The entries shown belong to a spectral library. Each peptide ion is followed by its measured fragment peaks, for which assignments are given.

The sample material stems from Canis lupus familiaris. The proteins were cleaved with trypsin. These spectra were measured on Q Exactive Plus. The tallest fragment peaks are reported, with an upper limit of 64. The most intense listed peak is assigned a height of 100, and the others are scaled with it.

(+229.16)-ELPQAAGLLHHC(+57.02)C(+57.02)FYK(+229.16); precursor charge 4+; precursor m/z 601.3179
101.07 <6.8%> [imm. Q]
102.06 <7.5%> [imm. E]
110.07 <83.7%> [imm. H]
115.09 <17.7%>
120.08 <23.2%> [imm. F]
133.04 <7.9%> [imm. C(cam)]
136.08 <18.8%> [imm. Y]
173.15 <8.5%>
175.12 <12.1%>
183.15 <6.2%>
197.13 <6.2%>
201.12 <4.9%>
223.16 <5.0%> [LH-CO internal]
226.12 <14.6%> [PQ internal]
230.17 <71.9%> [tag ion]
239.11 <12.7%>
248.18 <34.5%>
251.15 <4.6%> [LH internal]
275.12 <7.7%> [HH internal]
281.11 <5.7%>
285.18 <8.2%>
285.69 <20.0%>
293.69 <10.7%>
298.14 <4.4%>
310.15 <7.0%>
326.14 <5.5%>
331.22 <5.8%> [a(1)]
346.70 <5.6%>
349.21 <12.2%>
359.21 <35.3%> [b(1)]
376.28 <71.2%> [y(1)]
377.24 <10.8%>
384.73 <9.4%>
439.73 <20.2%>
444.30 <9.0%> [a(2)]
463.31 <16.0%>
472.30 <100.0%> [b(2)]
473.32 <18.9%>
474.29 <4.4%>
475.35 <7.8%>
487.31 <4.9%>
499.27 <9.5%>
505.32 <16.5%>
513.27 <5.5%>
539.34 <17.4%> [y(2)]
548.79 <7.2%>
570.38 <12.1%>
572.27 <10.0%> [y(6)++]
576.40 <6.1%>
586.38 <13.4%>
613.81 <5.0%>
640.80 <17.1%> [y(7)++]
686.41 <7.1%> [y(3)]
697.41 <20.2%> [b(4)]
705.43 <7.1%>
768.44 <5.9%> [b(5)]
776.47 <4.8%>
782.39 <11.0%> [y(10)++]
795.41 <4.4%>
817.91 <10.3%> [y(11)++]
846.44 <9.7%> [y(4)]
853.43 <9.9%> [y(12)++]
1006.47 <18.5%> [y(5)]
1143.53 <13.6%> [y(6)]
Posterior probability: 99%

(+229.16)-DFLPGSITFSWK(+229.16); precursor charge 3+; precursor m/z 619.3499
103.05 <7.8%>
116.02 <3.1%>
120.08 <100.0%> [imm. F]
133.09 <17.3%>
155.08 <4.7%> [PG internal]
158.09 <3.7%>
159.09 <9.3%> [imm. W]
159.11 <6.4%>
173.13 <3.9%>
175.12 <17.0%>
177.11 <2.9%>
187.11 <5.2%>
197.13 <3.6%>
214.12 <3.3%>
221.13 <10.7%> [TF-CO internal]
224.10 <9.6%> [PGS-H2O internal]
230.17 <20.1%> [tag ion]
235.11 <4.2%> [FS internal]
242.11 <6.5%> [PGS internal]
249.12 <3.1%> [TF internal]
272.13 <5.5%>
273.12 <3.8%>
273.17 <3.3%> [y(2)-NH3++]
286.18 <3.6%>
290.15 <14.1%>
294.65 <3.4%>
345.20 <8.7%> [b(1)]
361.21 <3.9%>
376.28 <30.6%> [y(1)]
402.25 <2.8%>
403.23 <6.1%>
438.23 <3.2%>
448.24 <4.4%>
464.27 <4.4%> [a(2)]
492.27 <19.7%> [b(2)]
501.31 <6.4%>
502.30 <9.8%>
517.25 <3.4%>
561.35 <2.8%>
562.35 <22.7%> [y(2)]
577.35 <7.4%> [a(3)]
600.38 <3.4%>
601.37 <6.4%>
605.35 <48.3%> [b(3)]
608.27 <9.3%>
649.39 <27.3%> [y(3)]
679.31 <5.3%>
687.41 <11.4%>
688.40 <23.3%>
759.42 <9.5%> [b(5)]
794.34 <7.8%>
796.46 <10.9%> [y(4)]
800.49 <2.9%>
801.49 <6.1%>
818.46 <3.8%> [a(6)]
828.45 <11.2%> [b(6)-H2O]
846.46 <17.2%> [b(6)]
897.50 <6.6%> [y(5)]
909.36 <43.0%>
959.54 <3.2%> [b(7)]
1028.43 <2.8%>
1042.58 <4.2%> [b(8)-H2O]
1056.43 <11.4%>
1238.54 <3.6%>
Posterior probability: 99%

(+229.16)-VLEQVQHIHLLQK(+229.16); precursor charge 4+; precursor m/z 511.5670
101.07 <24.5%> [imm. Q]
102.06 <16.2%> [imm. E]
110.07 <100.0%> [imm. H]
120.08 <10.9%>
136.08 <6.5%>
166.06 <3.8%>
173.15 <4.6%>
175.12 <4.2%>
183.11 <4.0%>
199.18 <5.1%>
221.10 <3.6%>
223.16 <17.9%> [HI-CO internal]
230.17 <42.6%> [tag ion]
234.12 <3.4%>
244.16 <4.1%> [y(2)-NH3++]
248.11 <5.2%>
248.18 <15.7%>
249.10 <9.5%>
251.15 <19.0%> [HI internal]
256.15 <4.4%>
266.12 <4.1%> [QH internal]
301.24 <10.6%> [a(1)]
329.24 <26.3%> [b(1)]
365.19 <5.0%> [VQH internal]
370.20 <3.9%>
376.28 <46.2%> [y(1)]
379.21 <4.0%> [QHI internal]
399.61 <9.0%>
434.28 <8.1%> [y(5)++]
438.59 <3.9%> [b(9)+++]
442.32 <33.2%> [b(2)]
473.33 <8.9%>
483.31 <3.9%>
486.32 <3.3%> [y(2)-H2O]
487.31 <17.5%> [y(2)-NH3]
499.24 <3.3%>
504.33 <51.5%> [y(2)]
518.31 <5.6%>
521.35 <4.1%>
523.79 <3.9%> [b(7)-NH3++]
532.31 <23.0%> [b(7)++]
543.37 <3.9%> [a(3)]
559.36 <6.0%> [y(7)++]
564.33 <3.8%>
564.83 <4.0%>
571.37 <37.7%> [b(3)]
588.39 <10.9%>
588.85 <14.6%> [b(8)++]
614.38 <4.2%>
614.87 <7.1%> [y(8)-NH3++]
615.37 <3.6%>
617.42 <30.3%> [y(3)]
643.39 <6.6%>
648.86 <3.3%> [b(9)-NH3++]
657.38 <18.6%> [b(9)++]
671.43 <4.0%> [a(4)]
689.96 <4.3%>
699.42 <27.7%> [b(4)]
713.92 <3.6%> [b(10)++]
730.50 <12.5%> [y(4)]
798.49 <6.8%> [b(5)]
867.57 <12.3%> [y(5)]
926.55 <16.1%> [b(6)]
980.64 <3.2%>
Posterior probability: 99%

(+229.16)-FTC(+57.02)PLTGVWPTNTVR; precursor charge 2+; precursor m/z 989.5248
120.08 <4.4%> [imm. F]
138.06 <33.9%>
158.09 <4.3%> [y(1)-NH3]
159.09 <19.3%> [imm. W]
168.07 <9.4%>
173.15 <11.0%>
175.12 <38.2%> [y(1)]
183.15 <5.1%>
186.08 <4.8%>
186.15 <9.2%>
188.16 <4.7%>
204.09 <9.5%>
230.17 <100.0%> [tag ion]
248.18 <9.6%>
274.09 <4.7%>
274.19 <6.3%> [y(2)]
313.15 <4.9%> [PTN internal]
349.24 <25.8%> [a(1)]
375.24 <4.4%> [y(3)]
376.28 <7.0%>
377.24 <40.9%> [b(1)]
396.19 <5.9%>
414.20 <6.9%> [PTNT internal]
450.29 <9.3%> [a(2)]
468.28 <4.4%> [PLTGV internal]
472.26 <6.9%> [y(4)-NH3]
478.29 <25.5%> [b(2)]
495.26 <4.4%>
547.31 <4.9%>
594.29 <4.6%>
610.32 <26.1%> [a(3)]
620.31 <4.3%> [b(3)-H2O]
638.32 <34.7%> [b(3)]
670.35 <10.5%> [y(6)-NH3]
687.38 <25.2%> [y(6)]
719.32 <5.0%>
788.45 <10.1%>
802.44 <5.6%>
818.39 <4.5%>
820.46 <6.8%> [a(5)]
848.45 <11.8%> [b(5)]
856.43 <7.0%> [y(7)-NH3]
873.46 <15.8%> [y(7)]
949.50 <9.4%> [b(6)]
967.52 <10.3%>
980.52 <10.7%> [p-H2O++]
981.49 <7.2%>
1006.53 <17.0%> [b(7)]
1029.55 <17.9%> [y(9)]
1077.59 <5.9%>
1080.53 <5.3%>
1105.59 <23.5%> [b(8)]
1130.59 <13.1%> [y(10)]
1243.69 <4.5%>
1291.67 <14.1%> [b(9)]
1296.71 <5.2%>
1340.73 <41.5%> [y(12)]
1500.76 <12.6%> [y(13)]
1601.81 <14.8%> [y(14)]
1603.81 <6.6%> [b(12)]
1820.94 <4.7%>
1821.90 <4.2%>
1822.92 <10.3%>
1823.94 <13.0%>
Posterior probability: 99%